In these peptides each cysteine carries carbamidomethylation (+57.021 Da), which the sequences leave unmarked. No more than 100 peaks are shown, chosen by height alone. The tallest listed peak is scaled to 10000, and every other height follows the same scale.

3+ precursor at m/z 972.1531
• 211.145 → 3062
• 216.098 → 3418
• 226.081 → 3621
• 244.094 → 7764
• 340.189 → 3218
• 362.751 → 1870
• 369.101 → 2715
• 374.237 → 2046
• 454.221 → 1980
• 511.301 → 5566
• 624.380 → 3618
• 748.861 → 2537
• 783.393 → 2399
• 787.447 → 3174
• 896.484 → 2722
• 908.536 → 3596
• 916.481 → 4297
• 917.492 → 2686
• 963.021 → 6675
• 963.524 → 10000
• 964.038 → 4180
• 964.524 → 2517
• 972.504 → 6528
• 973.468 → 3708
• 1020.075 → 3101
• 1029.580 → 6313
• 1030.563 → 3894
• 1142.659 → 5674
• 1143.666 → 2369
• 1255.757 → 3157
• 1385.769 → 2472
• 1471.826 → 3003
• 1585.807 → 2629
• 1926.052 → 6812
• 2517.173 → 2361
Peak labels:
374.237: y3
511.301: y4
624.380: y5
787.447: y6
916.481: y7
1029.580: y8
1142.659: y9
1255.757: y10
1471.826: y12
963.021: y16++
244.094: b2
226.081: b2-H2O
216.098: a2
211.145: int(LP)
340.189: int(PLE)
917.492: y7 iso1
963.524: y16++ iso1
1143.666: y9 iso1
Proposed peptides:
  NENDESTSLPLENSELLIEYIHNLK | fairly high
Modified residues: none
Elemental formula: C126H200N32O47
Mass error: +4.5 ppm
Share of listed intensity explained: 59%
Backbone bonds with an ion: 11 of 24

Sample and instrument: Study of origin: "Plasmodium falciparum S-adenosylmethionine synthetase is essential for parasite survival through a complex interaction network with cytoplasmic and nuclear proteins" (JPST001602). Conditions of this sample: organism: Plasmodium falciparum; strain: NF54; extract: streptavidin pull-down of biotinylated proteins; method: nanoLC-MS/MS Orbitrap Exploris 480 DDA positive mode. Digestion: trypsin. Fragmented by HCD.